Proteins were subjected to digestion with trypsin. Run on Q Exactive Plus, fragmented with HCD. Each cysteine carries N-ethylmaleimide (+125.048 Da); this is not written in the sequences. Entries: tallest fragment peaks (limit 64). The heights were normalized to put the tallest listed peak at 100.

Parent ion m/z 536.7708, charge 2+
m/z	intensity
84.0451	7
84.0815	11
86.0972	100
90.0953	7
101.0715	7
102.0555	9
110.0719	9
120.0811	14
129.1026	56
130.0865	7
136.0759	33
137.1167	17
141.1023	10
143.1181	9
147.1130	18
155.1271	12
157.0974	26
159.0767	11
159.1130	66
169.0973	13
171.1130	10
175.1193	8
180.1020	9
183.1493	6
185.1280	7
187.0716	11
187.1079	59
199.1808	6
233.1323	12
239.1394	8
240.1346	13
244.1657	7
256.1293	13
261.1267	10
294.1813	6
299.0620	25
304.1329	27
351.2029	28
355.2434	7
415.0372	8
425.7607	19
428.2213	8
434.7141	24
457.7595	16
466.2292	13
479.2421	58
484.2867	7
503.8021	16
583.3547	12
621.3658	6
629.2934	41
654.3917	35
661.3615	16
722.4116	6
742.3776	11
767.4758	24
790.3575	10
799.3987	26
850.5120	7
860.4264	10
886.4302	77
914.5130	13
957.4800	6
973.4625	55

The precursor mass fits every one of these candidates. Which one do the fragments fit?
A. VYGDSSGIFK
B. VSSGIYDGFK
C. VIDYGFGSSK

B, i.e. VSSGIYDGFK. Compare the matched b and y ions: 3 for A, 10 for B and 2 for C.

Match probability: 99%
Matched peaks:
mz,ion
84.0815,imm(K-NH3)
86.0972,imm(L/I)
120.0811,imm(F)
129.1026,y1-H2O
130.0865,y1-NH3
136.0759,imm(Y)
143.1181,internal-GI-CO
147.1130,y1
159.1130,a2
169.0973,b2-H2O
171.1130,internal-GI
187.1079,b2
256.1293,b3-H2O
294.1813,y2
351.2029,y3
434.7141,y8-H2O++
466.2292,y4
629.2934,y5
742.3776,y6
799.3987,y7
886.4302,y8
973.4625,y9